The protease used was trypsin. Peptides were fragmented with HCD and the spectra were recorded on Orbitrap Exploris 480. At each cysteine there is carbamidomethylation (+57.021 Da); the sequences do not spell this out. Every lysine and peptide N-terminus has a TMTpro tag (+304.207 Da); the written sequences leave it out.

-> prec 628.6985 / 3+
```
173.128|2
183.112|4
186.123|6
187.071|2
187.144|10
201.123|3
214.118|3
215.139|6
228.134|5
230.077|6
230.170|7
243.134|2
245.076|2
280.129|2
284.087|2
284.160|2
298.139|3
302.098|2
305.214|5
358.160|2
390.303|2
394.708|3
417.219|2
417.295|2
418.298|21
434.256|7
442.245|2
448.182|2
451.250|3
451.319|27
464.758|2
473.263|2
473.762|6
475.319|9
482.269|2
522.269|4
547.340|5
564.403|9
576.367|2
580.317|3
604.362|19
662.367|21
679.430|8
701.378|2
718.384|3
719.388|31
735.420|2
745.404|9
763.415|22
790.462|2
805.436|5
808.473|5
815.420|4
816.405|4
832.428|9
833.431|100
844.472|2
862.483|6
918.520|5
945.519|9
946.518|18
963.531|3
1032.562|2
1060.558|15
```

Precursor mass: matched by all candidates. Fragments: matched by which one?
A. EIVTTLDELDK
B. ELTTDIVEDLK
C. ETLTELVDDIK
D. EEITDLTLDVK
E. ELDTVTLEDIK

E, that is, ELDTVTLEDIK.

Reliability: 0.99
Explained peaks:
y1	451.319
y2	564.403
y3	679.430
y4	808.473
b1	434.256
b2	547.340
b3	662.367
b4	763.415
b5	862.483
b6	963.531
y4-H2O	790.462
b4-H2O	745.404
b5-H2O	844.472
b6-H2O	945.519
a4	735.420
internal LED	358.160
cleaved tag	305.214